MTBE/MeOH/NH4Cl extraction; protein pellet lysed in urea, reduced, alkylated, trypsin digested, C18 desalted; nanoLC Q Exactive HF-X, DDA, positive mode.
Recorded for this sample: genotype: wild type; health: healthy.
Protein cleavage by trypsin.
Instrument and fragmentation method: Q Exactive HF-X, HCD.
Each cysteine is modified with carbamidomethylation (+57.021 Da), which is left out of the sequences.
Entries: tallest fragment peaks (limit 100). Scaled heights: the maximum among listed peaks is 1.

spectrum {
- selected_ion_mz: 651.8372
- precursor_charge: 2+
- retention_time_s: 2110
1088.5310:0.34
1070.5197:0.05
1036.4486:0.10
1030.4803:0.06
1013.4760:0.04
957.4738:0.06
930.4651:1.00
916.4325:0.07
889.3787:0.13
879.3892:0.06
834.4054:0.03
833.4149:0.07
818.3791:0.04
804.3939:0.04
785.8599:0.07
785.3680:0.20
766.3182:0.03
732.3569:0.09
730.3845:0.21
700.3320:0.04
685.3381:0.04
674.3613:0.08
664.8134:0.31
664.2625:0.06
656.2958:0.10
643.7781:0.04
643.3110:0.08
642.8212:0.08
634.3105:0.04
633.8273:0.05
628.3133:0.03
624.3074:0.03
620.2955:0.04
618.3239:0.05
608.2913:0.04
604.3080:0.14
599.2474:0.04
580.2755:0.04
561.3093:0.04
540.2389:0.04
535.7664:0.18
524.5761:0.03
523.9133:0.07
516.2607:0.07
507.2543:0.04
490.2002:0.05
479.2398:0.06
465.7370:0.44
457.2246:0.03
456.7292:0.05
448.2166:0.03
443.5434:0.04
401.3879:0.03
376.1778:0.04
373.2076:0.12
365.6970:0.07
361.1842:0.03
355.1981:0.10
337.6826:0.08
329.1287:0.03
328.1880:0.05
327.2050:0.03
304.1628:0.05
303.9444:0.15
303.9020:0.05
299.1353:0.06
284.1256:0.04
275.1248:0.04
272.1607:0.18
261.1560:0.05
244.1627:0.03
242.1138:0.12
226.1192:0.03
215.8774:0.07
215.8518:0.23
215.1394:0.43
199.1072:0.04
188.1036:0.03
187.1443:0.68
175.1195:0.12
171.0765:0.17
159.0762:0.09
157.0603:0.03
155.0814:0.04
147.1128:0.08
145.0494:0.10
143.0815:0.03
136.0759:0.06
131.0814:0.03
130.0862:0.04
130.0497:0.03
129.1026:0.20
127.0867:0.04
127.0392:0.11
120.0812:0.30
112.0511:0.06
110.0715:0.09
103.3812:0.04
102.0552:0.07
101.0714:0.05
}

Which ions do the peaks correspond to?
{"Imm-Q": 101.0714, "internal GT-CO": 131.0814, "internal GT": 159.0762, "y1": 175.1195, "a2": 187.1443, "internal TP": 199.1072, "b2": 215.1394, "a3": 244.1627, "b3": 272.1607, "b4-H2O": 355.1981, "b4": 373.2076, "y9-H2O++": 456.7292, "y9-NH3++": 457.2246, "y9++": 465.7370, "y10-H2O++": 507.2543, "y10++": 516.2607, "y11-H2O++": 535.7664, "y6": 604.3080, "y7": 732.3569, "y8": 833.4149, "b10": 930.4651, "y11-H2O": 1070.5197, "y11": 1088.5310}

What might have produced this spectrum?
TLGTPTQSGSTPR - almost certain

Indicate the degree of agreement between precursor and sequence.
The error is +1.8 ppm relative to the theoretical m/z of 651.8360.

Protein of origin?
Nucleoporin NUP35 (Nup35, Q8R4R6), residues 269 to 281.

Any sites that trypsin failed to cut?
None present.